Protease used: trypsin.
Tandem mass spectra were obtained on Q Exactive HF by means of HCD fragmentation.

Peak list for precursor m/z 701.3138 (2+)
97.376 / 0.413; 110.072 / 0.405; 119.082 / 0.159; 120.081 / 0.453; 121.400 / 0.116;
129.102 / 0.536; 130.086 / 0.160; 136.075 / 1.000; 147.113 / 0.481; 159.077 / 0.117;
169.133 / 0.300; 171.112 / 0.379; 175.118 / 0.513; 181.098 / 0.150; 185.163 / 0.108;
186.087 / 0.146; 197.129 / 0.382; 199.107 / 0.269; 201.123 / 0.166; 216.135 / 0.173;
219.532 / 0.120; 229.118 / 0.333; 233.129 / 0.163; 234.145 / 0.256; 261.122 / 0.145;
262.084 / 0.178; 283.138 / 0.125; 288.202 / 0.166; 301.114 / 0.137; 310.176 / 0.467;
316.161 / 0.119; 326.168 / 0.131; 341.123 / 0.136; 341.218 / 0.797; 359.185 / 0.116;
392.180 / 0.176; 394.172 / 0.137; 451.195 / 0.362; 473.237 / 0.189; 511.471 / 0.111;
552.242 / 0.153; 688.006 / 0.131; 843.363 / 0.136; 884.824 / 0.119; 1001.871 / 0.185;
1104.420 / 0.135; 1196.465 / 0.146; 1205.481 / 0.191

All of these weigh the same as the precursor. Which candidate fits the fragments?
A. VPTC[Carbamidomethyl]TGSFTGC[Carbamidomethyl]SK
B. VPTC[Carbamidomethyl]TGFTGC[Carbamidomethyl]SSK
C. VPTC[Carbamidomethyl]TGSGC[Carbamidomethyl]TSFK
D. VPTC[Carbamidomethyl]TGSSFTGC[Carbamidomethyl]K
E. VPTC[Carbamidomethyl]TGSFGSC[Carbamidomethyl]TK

A: VPTC[Carbamidomethyl]TGSFTGC[Carbamidomethyl]SK.

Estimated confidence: confident
Annotated peaks:
- 129.10: y1-H2O
- 147.11: y1
- 120.08: immonium F
- 197.13: b2
- 451.20: y4
- 169.13: a2
- 234.15: y2
- 1205.48: y11
- 216.14: y2-H2O
- 130.09: y1-NH3
- 552.24: y5
- 394.17: y3
- 843.36: y8